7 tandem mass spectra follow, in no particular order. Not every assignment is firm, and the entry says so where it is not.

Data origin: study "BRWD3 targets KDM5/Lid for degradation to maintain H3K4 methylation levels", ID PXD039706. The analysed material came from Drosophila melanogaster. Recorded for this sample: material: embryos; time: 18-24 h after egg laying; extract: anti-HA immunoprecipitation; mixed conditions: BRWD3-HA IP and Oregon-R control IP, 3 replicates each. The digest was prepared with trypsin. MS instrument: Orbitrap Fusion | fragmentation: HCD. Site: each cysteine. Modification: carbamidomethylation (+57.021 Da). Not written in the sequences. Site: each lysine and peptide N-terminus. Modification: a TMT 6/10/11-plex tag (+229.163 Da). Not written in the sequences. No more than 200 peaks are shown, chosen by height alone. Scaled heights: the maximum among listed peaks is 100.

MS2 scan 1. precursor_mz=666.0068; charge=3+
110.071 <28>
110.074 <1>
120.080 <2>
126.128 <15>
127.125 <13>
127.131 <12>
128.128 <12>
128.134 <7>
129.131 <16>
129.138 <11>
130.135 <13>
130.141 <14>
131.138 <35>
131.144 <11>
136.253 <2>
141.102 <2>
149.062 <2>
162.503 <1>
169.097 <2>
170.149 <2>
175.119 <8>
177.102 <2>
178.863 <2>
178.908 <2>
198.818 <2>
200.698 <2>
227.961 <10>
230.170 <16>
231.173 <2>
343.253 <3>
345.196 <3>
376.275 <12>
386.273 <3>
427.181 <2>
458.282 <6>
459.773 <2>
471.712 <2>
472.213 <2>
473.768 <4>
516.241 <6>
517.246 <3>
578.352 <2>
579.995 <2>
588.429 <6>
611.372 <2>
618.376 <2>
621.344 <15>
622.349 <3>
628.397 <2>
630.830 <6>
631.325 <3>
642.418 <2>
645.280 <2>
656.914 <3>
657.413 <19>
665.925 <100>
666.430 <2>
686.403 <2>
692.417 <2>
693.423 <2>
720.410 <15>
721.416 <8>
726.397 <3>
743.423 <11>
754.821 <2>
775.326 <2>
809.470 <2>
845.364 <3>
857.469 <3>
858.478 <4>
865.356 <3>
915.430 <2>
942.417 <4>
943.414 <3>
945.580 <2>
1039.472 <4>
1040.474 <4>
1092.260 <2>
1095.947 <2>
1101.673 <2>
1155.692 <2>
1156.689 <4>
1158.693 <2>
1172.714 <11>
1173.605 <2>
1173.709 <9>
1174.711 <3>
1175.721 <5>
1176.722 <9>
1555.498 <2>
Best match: DIYVHVPPAEEPEDR via the M+1 peak - confident
Protein match: RE68367p (TwdlG, Q9VMZ6); Location: 116-130
Peaks accounted for:
- y_1+, 175.12
- y_4+, 516.24
- y_5+, 645.28
- y_7+, 845.36
- y_8+, 942.42
- y_8++, 471.71
- y_9+, 1039.47
- b_1+, 345.20
- b_2+, 458.28
- b_3+, 621.34
- b_4+, 720.41
- b_5+, 857.47
- a_4+, 692.42
- int PAEE, 427.18
- immonium H, 110.07
- cleaved tag, 230.17
- reporter, 126.13
- reporter, 127.13
- reporter, 127.13
- reporter, 128.13
- reporter, 128.13
- reporter, 129.13
- reporter, 129.14
- reporter, 130.14
- reporter, 130.14
- reporter, 131.14
- reporter, 131.14
- cleaved tag 13C, 231.17
- y_8++ 13C, 472.21
- y_4+ 13C, 517.25
- b_3+ 13C, 622.35
- a_4+ 13C, 693.42
- b_4+ 13C, 721.42
- b_5+ 13C, 858.48
- y_8+ 13C, 943.41
- y_9+ 13C, 1040.47

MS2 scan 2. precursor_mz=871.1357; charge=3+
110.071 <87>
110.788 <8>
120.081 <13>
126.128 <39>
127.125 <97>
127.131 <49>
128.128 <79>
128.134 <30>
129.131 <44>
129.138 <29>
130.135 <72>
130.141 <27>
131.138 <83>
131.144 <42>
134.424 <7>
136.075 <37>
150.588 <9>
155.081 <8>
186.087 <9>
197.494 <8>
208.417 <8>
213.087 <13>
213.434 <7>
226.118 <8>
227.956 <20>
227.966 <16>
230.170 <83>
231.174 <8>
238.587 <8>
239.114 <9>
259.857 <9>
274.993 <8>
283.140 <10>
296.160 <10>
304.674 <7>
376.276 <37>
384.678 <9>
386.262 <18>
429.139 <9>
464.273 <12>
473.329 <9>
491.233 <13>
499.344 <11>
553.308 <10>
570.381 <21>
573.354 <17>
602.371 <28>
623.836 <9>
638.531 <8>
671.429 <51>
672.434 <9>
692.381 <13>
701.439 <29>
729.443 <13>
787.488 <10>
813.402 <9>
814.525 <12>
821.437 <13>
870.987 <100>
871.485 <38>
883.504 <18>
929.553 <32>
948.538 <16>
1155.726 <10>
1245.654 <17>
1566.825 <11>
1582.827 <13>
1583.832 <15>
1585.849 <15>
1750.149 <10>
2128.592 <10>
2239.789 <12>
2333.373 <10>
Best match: GVLATPDYSNVGDLQTLNM[Oxidation]K via the M+1 peak - leaning
Peaks accounted for:
- y_1+, 376.28
- b_2+, 386.26
- b_3+, 499.34
- b_4+, 570.38
- b_5+, 671.43
- b_7+, 883.50
- y_3-CH4SO+, 573.35
- y_5-CH4SO+, 787.49
- y_9-H2O++, 623.84
- immonium Y, 136.08
- cleaved tag, 230.17
- reporter, 126.13
- reporter, 127.13
- reporter, 127.13
- reporter, 128.13
- reporter, 128.13
- reporter, 129.13
- reporter, 129.14
- reporter, 130.14
- reporter, 130.14
- reporter, 131.14
- reporter, 131.14
- cleaved tag 13C, 231.17
- b_5+ 13C, 672.43

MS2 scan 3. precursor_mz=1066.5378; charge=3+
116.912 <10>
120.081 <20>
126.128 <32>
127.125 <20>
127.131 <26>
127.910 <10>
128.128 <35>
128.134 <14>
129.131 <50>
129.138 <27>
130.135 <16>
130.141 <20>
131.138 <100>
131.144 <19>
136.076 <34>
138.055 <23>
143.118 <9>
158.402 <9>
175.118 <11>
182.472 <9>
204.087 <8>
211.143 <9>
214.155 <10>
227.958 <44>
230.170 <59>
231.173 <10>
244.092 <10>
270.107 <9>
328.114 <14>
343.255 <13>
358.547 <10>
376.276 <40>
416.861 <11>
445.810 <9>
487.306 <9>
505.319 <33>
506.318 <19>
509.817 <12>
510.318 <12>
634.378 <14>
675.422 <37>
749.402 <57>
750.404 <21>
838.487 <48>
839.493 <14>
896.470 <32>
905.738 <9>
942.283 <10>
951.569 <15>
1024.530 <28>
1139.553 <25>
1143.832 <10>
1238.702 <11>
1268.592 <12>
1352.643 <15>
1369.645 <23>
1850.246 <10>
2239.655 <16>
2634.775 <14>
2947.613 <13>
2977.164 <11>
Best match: IYQDFQDETIADYETGQLYGLEK - confident
Peaks accounted for:
- y_1+, 376.28
- y_2+, 505.32
- y_4+, 675.42
- y_5+, 838.49
- y_6+, 951.57
- b_1+, 343.26
- b_3+, 634.38
- b_4+, 749.40
- b_5+, 896.47
- b_6+, 1024.53
- b_7+, 1139.55
- b_8+, 1268.59
- b_9+, 1369.65
- y_2-H2O+, 487.31
- int QD, 244.09
- immonium F, 120.08
- immonium Y, 136.08
- cleaved tag, 230.17
- reporter, 126.13
- reporter, 127.13
- reporter, 127.13
- reporter, 128.13
- reporter, 128.13
- reporter, 129.13
- reporter, 129.14
- reporter, 130.14
- reporter, 130.14
- reporter, 131.14
- reporter, 131.14
- cleaved tag 13C, 231.17
- y_2+ 13C, 506.32
- b_4+ 13C, 750.40
- y_5+ 13C, 839.49

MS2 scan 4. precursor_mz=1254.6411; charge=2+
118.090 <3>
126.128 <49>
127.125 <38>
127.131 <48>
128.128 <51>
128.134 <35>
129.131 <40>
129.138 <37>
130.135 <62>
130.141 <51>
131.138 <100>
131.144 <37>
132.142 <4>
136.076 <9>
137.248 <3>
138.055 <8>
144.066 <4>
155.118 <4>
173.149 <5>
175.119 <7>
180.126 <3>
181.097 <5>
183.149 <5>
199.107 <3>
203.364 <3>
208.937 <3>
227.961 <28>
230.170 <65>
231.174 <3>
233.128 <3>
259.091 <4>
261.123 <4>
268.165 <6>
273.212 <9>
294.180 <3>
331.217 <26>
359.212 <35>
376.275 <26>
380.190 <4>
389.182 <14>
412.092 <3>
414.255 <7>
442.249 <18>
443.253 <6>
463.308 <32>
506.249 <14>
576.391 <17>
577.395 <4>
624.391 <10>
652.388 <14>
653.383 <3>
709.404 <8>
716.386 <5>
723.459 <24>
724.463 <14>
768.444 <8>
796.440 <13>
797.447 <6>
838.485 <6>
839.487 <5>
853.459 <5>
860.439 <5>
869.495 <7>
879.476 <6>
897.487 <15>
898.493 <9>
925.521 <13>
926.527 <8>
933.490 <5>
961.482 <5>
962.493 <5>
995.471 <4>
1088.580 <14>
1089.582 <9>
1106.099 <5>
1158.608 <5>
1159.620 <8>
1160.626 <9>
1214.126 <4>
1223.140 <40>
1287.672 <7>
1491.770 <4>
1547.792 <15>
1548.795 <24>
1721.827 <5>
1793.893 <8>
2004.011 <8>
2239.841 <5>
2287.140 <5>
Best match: EM[Oxidation]PLGSTPYQAYSDFLSK - confident
Protein match: Small ribosomal subunit protein uS5 (RpS2, P31009); Location: 241-258
Peaks accounted for:
- y_1+, 376.28
- y_2+, 463.31
- y_3+, 576.39
- y_4+, 723.46
- y_5+, 838.49
- y_6+, 925.52
- y_7+, 1088.58
- y_8+, 1159.62
- y_9+, 1287.67
- y_11+, 1547.79
- b_1+, 359.21
- b_2+, 506.25
- b_4+, 716.39
- b_6+, 860.44
- b_7+, 961.48
- b_2-CH4SO+, 442.25
- b_4-CH4SO+, 652.39
- b_5-CH4SO+, 709.40
- b_6-CH4SO+, 796.44
- b_7-CH4SO+, 897.49
- b_14-CH4SO+, 1721.83
- a_1+, 331.22
- a_7+, 933.49
- int PLG, 268.17
- int PYQ, 389.18
- immonium Y, 136.08
- cleaved tag, 230.17
- reporter, 126.13
- reporter, 127.13
- reporter, 127.13
- reporter, 128.13
- reporter, 128.13
- reporter, 129.13
- reporter, 129.14
- reporter, 130.14
- reporter, 130.14
- reporter, 131.14
- reporter, 131.14
- reporter 13C, 132.14
- cleaved tag 13C, 231.17
- b_2-CH4SO+ 13C, 443.25
- y_3+ 13C, 577.40
- y_4+ 13C, 724.46
- b_6-CH4SO+ 13C, 797.45
- y_5+ 13C, 839.49
- b_7-CH4SO+ 13C, 898.49
- y_6+ 13C, 926.53
- b_7+ 13C, 962.49
- y_7+ 13C, 1089.58
- y_8+ 13C, 1160.63
- y_11+ 13C, 1548.80

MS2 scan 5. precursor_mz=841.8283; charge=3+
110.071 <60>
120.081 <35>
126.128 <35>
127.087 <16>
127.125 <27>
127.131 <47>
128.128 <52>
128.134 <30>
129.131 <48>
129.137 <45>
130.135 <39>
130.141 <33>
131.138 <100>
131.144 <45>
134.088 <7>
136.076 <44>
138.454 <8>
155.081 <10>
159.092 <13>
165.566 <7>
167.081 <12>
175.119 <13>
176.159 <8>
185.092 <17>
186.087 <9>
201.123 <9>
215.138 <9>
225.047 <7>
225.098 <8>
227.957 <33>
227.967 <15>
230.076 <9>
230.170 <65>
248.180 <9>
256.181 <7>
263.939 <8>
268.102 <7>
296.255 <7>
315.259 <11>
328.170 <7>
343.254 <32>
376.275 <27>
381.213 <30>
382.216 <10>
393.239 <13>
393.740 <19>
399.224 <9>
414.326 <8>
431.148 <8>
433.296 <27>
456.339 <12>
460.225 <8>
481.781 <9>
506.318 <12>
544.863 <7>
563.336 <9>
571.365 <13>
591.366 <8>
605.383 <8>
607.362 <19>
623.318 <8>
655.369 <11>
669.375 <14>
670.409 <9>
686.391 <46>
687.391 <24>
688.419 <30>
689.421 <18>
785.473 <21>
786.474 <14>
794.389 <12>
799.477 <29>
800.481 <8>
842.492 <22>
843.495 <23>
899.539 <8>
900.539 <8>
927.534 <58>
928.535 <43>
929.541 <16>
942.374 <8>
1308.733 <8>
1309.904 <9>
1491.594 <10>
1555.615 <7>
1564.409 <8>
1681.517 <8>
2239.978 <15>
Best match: IIDDLQPSLTLIQGPPGTGK via the M+2 peak - confident
Protein match: Senataxin, isoform B (Setx, B7Z0D7); Location: 1187-1206
Peaks accounted for:
- y_1+, 376.28
- y_2+, 433.30
- y_4+, 591.37
- y_5+, 688.42
- y_6+, 785.47
- y_6++, 393.24
- b_1+, 343.25
- b_2+, 456.34
- b_3+, 571.37
- b_4+, 686.39
- b_5+, 799.48
- b_6+, 927.53
- y_5-H2O+, 670.41
- b_10-NH3+, 1308.73
- a_1+, 315.26
- a_6+, 899.54
- int PSLT, 399.22
- cleaved tag, 230.17
- reporter, 126.13
- reporter, 127.13
- reporter, 127.13
- reporter, 128.13
- reporter, 128.13
- reporter, 129.13
- reporter, 129.14
- reporter, 130.14
- reporter, 130.14
- reporter, 131.14
- reporter, 131.14
- y_6++ 13C, 393.74
- b_4+ 13C, 687.39
- y_5+ 13C, 689.42
- y_6+ 13C, 786.47
- b_5+ 13C, 800.48
- a_6+ 13C, 900.54
- b_6+ 13C, 928.54
- b_6+ 13C2, 929.54

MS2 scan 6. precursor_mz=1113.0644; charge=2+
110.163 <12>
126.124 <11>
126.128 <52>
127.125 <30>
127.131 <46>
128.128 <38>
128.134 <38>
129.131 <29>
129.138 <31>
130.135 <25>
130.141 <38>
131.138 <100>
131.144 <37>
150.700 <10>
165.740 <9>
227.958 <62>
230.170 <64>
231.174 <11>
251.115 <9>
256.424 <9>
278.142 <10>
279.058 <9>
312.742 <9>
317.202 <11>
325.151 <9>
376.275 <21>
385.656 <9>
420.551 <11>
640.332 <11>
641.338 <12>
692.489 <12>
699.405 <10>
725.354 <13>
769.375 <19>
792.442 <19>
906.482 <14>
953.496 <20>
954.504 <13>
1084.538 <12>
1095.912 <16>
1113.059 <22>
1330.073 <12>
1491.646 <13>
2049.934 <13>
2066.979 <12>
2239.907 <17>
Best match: SGMYTIAMAYNGTGSNK via the M+1 peak - fairly confident
Protein match: 26S proteasome non-ATPase regulatory subunit 1 (Rpn2, Q9V3P6); Location: 596-612
Peaks accounted for:
- y_1+, 376.28
- y_6+, 792.44
- y_7+, 906.48
- b_1+, 317.20
- b_5+, 769.38
- b_7+, 953.50
- b_8+, 1084.54
- cleaved tag, 230.17
- reporter, 126.12
- reporter, 126.13
- reporter, 127.13
- reporter, 127.13
- reporter, 128.13
- reporter, 128.13
- reporter, 129.13
- reporter, 129.14
- reporter, 130.14
- reporter, 130.14
- reporter, 131.14
- reporter, 131.14
- cleaved tag 13C, 231.17
- b_7+ 13C, 954.50

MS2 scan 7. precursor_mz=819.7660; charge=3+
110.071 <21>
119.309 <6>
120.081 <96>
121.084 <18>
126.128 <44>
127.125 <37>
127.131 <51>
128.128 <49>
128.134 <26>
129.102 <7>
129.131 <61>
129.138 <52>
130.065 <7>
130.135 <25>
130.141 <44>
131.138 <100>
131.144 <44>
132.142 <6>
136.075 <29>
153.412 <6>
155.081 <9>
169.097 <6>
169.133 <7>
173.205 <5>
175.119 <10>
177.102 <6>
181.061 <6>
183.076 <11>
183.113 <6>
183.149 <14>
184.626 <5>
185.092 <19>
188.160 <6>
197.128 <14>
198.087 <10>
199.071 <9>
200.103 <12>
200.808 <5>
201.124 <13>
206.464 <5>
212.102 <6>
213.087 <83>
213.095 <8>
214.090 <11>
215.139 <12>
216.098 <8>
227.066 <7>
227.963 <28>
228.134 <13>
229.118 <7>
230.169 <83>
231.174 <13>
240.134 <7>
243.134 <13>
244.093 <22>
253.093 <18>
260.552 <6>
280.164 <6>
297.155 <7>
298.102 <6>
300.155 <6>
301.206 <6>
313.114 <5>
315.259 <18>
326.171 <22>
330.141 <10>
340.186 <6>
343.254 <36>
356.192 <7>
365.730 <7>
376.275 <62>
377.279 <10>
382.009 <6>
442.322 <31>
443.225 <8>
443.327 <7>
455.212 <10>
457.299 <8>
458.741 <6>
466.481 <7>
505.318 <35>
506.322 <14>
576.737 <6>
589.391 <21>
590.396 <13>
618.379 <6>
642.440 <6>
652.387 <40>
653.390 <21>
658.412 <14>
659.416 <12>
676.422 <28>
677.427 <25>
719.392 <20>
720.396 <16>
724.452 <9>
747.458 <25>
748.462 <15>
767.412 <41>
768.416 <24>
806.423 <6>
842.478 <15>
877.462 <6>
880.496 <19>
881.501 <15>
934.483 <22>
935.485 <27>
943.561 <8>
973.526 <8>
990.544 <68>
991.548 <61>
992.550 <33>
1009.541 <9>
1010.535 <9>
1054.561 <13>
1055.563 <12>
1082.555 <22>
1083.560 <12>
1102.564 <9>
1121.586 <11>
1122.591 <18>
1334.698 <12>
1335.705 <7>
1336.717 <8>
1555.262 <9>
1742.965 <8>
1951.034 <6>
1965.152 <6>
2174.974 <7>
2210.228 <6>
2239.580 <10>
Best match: LVFSAQDMPDLELDFEK via the M+2 peak - confident
Protein match: RH59033p (Marc, Q8SXE5); Location: 124-140
Peaks accounted for:
- y_1+, 376.28
- y_2+, 505.32
- y_3+, 652.39
- y_4+, 767.41
- y_5+, 880.50
- y_6+, 1009.54
- y_9+, 1334.70
- b_1+, 343.25
- b_2+, 442.32
- b_3+, 589.39
- b_4+, 676.42
- b_5+, 747.46
- b_7+, 990.54
- b_8+, 1121.59
- b_4-H2O+, 658.41
- b_7-NH3+, 973.53
- a_1+, 315.26
- int PDL, 326.17
- int PDLE, 455.21
- immonium F, 120.08
- cleaved tag, 230.17
- reporter, 126.13
- reporter, 127.13
- reporter, 127.13
- reporter, 128.13
- reporter, 128.13
- reporter, 129.13
- reporter, 129.14
- reporter, 130.14
- reporter, 130.14
- reporter, 131.14
- reporter, 131.14
- immonium F 13C, 121.08
- reporter 13C, 132.14
- cleaved tag 13C, 231.17
- y_1+ 13C, 377.28
- b_2+ 13C, 443.33
- y_2+ 13C, 506.32
- b_3+ 13C, 590.40
- y_3+ 13C, 653.39
- b_4-H2O+ 13C, 659.42
- b_4+ 13C, 677.43
- b_5+ 13C, 748.46
- y_4+ 13C, 768.42
- y_5+ 13C, 881.50
- b_7+ 13C, 991.55
- b_7+ 13C2, 992.55
- y_6+ 13C, 1010.54
- b_8+ 13C, 1122.59
- y_9+ 13C, 1335.71
- y_9+ 13C2, 1336.72